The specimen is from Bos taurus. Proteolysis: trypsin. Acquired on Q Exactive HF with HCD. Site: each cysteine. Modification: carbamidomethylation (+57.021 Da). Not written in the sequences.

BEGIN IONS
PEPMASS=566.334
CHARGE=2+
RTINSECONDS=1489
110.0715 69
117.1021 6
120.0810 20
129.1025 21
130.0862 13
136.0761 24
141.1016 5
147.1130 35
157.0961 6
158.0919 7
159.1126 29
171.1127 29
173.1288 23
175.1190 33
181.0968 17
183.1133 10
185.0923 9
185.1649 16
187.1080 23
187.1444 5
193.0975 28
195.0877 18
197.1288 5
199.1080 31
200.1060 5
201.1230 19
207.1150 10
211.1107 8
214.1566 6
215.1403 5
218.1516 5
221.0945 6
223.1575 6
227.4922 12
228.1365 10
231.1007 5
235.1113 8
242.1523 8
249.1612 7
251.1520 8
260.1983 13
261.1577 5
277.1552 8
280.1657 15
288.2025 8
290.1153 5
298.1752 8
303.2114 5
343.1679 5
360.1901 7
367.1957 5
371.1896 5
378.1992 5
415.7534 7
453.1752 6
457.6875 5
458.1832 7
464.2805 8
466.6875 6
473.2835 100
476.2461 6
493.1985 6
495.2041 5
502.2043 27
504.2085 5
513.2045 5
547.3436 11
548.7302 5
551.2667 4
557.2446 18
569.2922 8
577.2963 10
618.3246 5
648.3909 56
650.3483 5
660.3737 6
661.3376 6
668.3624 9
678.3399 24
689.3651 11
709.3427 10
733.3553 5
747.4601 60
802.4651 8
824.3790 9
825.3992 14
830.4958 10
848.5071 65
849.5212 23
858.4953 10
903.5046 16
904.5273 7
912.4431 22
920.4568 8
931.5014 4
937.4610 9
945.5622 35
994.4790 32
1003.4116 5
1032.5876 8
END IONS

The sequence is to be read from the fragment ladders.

At charge 2+, a precursor m/z of 566.334 gives a neutral mass of 1130.653 Da.

y series, read from the C-terminus, beginning at water plus a proton (19.018):
y1 147.1130: +128.0952 = K
y2 260.1983: +113.0853 = L/I
y? 547.3436: +287.1453 = a gap (could be M + R, or T + W, in either order)
y? 648.3909: +101.0473 = T
y? 747.4601: +99.0692 = V
y? 848.5071: +101.0470 = T
y? 945.5622: +97.0551 = P
y? 1032.5876: +87.0254 = S
Whole peptide (MH+) minus the last y ion: 99.07 = V

These steps get as far as VSPTVT<gap 287.1453>LK, leaving the gaps open. L = Leu or Ile.

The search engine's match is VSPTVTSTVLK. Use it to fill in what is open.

287.1453 = STV (calculated 287.148)
Calculated mass 1130.655 Da; observed 1130.653 Da.

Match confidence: confident, 99%
Marked peaks: 129.1025 y1-H2O; 130.0862 y1-NH3; 147.1130 y1; 159.1126 a2; 187.1080 b2; 260.1983 y2; 280.1657 int. PTV-H2O; 298.1752 int. PTV; 367.1957 b4-H2O; 415.7534 y8-H2O^2; 464.2805 y9-H2O^2; 473.2835 y9^2; 547.3436 y5; 648.3909 y6; 747.4601 y7; 830.4958 y8-H2O; 848.5071 y8; 945.5622 y9; 1032.5876 y10